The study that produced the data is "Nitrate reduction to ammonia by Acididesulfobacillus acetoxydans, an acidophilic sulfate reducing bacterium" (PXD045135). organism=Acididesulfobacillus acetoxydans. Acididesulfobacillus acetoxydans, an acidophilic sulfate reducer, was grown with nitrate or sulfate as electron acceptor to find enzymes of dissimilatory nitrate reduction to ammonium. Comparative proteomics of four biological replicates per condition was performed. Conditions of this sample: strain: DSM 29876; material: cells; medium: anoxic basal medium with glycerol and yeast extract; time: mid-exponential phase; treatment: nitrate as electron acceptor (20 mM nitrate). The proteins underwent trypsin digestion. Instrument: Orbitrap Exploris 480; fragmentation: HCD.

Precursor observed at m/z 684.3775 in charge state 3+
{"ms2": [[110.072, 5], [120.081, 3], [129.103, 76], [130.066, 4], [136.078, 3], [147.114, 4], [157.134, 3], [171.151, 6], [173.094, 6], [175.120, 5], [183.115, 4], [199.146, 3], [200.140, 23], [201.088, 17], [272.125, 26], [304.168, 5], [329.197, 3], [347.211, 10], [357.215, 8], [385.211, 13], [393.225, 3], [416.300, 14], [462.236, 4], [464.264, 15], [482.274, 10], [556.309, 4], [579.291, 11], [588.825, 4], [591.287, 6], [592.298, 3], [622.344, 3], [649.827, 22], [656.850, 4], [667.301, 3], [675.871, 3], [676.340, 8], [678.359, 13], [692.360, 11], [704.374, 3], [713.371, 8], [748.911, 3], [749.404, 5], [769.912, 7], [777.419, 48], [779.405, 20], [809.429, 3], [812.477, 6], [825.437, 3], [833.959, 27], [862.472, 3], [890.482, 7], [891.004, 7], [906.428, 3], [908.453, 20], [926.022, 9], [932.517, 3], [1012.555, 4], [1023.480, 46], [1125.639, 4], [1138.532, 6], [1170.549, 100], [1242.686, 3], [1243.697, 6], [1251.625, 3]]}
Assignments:
147.114  y1
416.300  y3
482.274  y7++
656.850  y10++
692.360  y11++
748.911  y12++
777.419  y13++
833.959  y14++
926.022  y16++
201.088  b2
272.125  b3
385.211  b4
129.103  y1-H2O
200.140  y3-NH3++
825.437  y14-NH3++
173.094  a2
357.215  a4
110.072  immonium H
120.081  immonium F
Peptide: AEALIGIAHPDFREDLRK
Est. probability: 99%
Modifications: none
Calculated monoisotopic mass: 2050.0960 Da
Cleavages seen: 10 of 17
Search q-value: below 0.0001
Source protein: 4-hydroxybutyrate coenzyme A transferase (DEACI_1118, A0A8S0Y2A6)
Position in protein: 407-424
Species: Acididesulfobacillus acetoxydans
Observed mass: 2050.111 Da
Stretches of unproven order: A1-E2, H9-D11, F12-D15, L16-R17
Looks chimeric with: AKFDETVDAAFR, charge 2, m/z 685.34; its peaks: y1 175.120, b3 347.211, y3 393.225, b4 462.236, y4 464.264, y5 579.291, y6 678.359, y7 779.405, b8 906.428, y8 908.453, y9 1023.480, y10 1170.549